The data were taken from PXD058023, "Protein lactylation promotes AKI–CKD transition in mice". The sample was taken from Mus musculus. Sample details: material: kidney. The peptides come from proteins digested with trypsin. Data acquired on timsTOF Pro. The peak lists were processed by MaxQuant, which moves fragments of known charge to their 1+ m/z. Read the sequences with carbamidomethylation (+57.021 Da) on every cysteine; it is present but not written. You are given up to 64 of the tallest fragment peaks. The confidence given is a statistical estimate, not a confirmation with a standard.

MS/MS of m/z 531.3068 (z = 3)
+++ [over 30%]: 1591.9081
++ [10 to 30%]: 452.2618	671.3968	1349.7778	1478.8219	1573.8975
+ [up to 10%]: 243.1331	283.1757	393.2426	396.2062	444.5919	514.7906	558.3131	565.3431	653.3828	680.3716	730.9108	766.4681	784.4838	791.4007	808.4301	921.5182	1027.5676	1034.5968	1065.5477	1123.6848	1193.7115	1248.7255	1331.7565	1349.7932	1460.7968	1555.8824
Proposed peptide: LETK[hydroxyisobutyryl]LLQDLPAHK
Est. probability: 70%
Not ruled out: none
Marked peaks: 243.1331 -> b2, 283.1757 -> y5(2+), 396.2062 -> y7-17(2+), 452.2618 -> y4, 558.3131 -> b4, 565.3431 -> y5, 653.3828 -> b5-18, 671.3968 -> b5, 680.3716 -> y6, 730.9108 -> y12-18(2+), 766.4681 -> b6-18, 784.4838 -> b6, 791.4007 -> y7-17, 808.4301 -> y7, 921.5182 -> y8, 1027.5676 -> b8, 1034.5968 -> y9, 1248.7255 -> y10, 1331.7565 -> y11-18, 1349.7778 -> y11, 1460.7968 -> y12-18, 1478.8219 -> y12, 1591.9081 -> p